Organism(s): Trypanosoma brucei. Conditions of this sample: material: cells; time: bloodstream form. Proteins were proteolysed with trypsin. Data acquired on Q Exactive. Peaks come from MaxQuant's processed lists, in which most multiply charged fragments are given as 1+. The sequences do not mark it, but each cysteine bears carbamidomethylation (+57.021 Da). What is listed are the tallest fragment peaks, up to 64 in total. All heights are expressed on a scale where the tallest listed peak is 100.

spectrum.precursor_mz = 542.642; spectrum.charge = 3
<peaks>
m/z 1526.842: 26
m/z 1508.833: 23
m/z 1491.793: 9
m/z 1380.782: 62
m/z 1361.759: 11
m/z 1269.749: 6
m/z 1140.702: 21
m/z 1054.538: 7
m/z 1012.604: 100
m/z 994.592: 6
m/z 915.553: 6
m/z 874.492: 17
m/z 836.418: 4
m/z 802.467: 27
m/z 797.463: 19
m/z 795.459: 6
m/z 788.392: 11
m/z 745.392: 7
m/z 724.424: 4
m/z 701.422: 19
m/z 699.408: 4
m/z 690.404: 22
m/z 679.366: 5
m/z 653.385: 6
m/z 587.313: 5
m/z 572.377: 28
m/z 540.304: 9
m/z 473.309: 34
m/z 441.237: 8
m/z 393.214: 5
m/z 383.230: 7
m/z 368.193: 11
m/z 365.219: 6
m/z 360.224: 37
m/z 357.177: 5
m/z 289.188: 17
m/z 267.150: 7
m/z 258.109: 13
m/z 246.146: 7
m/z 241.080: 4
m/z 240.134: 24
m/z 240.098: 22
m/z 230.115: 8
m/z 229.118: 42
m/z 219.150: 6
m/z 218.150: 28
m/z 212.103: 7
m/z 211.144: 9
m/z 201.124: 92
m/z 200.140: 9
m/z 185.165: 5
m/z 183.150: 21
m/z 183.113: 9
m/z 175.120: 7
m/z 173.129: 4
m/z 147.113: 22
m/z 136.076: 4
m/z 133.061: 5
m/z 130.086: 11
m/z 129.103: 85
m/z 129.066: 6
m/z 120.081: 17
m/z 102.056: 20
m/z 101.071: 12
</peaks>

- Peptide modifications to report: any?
  Negative.

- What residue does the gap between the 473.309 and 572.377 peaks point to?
  Difference 99.068, in line with valine (V) (residue mass 99.068).

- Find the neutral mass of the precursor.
  Computed: 1624.904 Da. Method: (m/z − 1.00728) × 3.

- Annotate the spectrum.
  y1 +K (147.113); y2 +A (218.150); y3 +A (289.188); y4 +A (360.224); y5 +I (473.309); y6 +V (572.377); y7 +E (701.422); y8 +T (802.467); y9 +L (915.553); y10 +P (1012.604); y11 +K (1140.702); y12 +E (1269.749); y13²⁺ +Q (699.408); y14 +E (1526.842); b2 +VE (229.118); b3 +Q (357.177); b9 (1054.538); y1-H2O (129.103); y1-NH3 (130.086); y2-H2O (200.140); y10-H2O (994.592); y13-NH3 (1380.782); y13-H2O²⁺ (690.404); y14-H2O (1508.833); a2 (201.124); int(PL-CO) (183.150); int(PL) (211.144); int(EQ-CO) (230.115); int(EQ-H2O) (240.098); int(EQ) (258.109); int(PLTE) (441.237); int(PLTEV) (540.304); int(PLTEVI) (653.385); imm. Q (101.071); imm. E (102.056)

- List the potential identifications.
  VEQEKPLTEVIAAAK (confidence 99%)

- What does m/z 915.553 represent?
  Assignment for m/z 915.553: y9, i.e. the last 9 residues (LTEVIAAAK), charge 1+.

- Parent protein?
  65 kDa invariant surface glycoprotein (10C8.435, Q587F5), residues 299 to 313 (shared; other genes: 4).

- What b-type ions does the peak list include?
  b2, b3 and b9.

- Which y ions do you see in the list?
  y1, y2, y3, y4, y5, y6, y7, y8, y9, y10, y11, y12, y13 and y14.